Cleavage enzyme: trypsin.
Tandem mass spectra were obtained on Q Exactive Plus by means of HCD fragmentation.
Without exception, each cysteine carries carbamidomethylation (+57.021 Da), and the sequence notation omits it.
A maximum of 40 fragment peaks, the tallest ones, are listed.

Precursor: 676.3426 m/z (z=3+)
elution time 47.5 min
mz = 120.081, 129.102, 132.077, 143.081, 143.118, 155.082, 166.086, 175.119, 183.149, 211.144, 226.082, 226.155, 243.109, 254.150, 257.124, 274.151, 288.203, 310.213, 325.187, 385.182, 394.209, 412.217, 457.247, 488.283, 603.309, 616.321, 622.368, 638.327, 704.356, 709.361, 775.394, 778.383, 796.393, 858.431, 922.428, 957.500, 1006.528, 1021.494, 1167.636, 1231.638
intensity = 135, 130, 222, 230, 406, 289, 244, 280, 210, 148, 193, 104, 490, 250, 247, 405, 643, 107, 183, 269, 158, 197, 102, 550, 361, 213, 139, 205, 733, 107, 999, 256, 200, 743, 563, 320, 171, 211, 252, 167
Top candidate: no reliable match
Observed mass: 2026.006 Da